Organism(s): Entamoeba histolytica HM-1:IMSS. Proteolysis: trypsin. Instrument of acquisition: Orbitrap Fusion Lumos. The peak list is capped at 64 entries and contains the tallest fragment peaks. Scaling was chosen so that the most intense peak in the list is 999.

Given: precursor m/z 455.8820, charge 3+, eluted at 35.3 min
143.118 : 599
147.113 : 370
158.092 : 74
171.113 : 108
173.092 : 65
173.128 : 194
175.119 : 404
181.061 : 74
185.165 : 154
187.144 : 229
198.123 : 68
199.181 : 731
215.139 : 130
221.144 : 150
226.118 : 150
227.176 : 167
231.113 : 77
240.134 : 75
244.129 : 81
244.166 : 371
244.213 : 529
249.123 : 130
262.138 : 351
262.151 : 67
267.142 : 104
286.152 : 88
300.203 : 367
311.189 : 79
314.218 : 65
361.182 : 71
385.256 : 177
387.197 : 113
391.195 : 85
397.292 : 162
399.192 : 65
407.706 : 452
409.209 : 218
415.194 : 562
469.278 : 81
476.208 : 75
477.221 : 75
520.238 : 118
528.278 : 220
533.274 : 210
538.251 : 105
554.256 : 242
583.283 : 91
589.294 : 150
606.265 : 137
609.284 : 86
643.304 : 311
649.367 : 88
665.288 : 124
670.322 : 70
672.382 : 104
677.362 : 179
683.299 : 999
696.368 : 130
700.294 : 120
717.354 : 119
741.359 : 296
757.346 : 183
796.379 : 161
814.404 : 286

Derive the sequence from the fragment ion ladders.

Charge 3+ and m/z 455.8820 put the neutral mass of the precursor at 1364.624 Da.

The y ions, taken from the C-terminus, build up from water plus a proton (19.018):
y1 147.113: +128.095 = K
y2 262.138: +115.025 = D
y3 409.209: +147.071 = F
y4 538.251: +129.042 = E
y5 609.284: +71.033 = A
What is left from the last y ion to MH+: 756.35 = a gap (residues unknown)

b series, N-terminal residue first, counted from a proton (1.007):
b2 286.152: +285.145 = a gap that fits E + R, or V + W (order open)
b3 415.194: +129.042 = E
b4 528.278: +113.084 = L/I
b5 643.304: +115.026 = D
b6 757.346: +114.042 = N

So far the sequence reads [285.145 Da]ELDNAEFDK, with masses in place of the unread parts. I and L are not distinguished.

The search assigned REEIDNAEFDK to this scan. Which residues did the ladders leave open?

RE weighs 285.144, for the gap of 285.145.
The peptide's calculated mass is 1364.621 Da.

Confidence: confident
What each peak is: 147.113 y1, 244.129 y2-H2O, 262.138 y2, 286.152 b2, 387.197 a3, 391.195 y3-H2O, 409.209 y3, 415.194 b3, 520.238 y4-H2O, 528.278 b4, 538.251 y4, 609.284 y5, 643.304 b5, 757.346 b6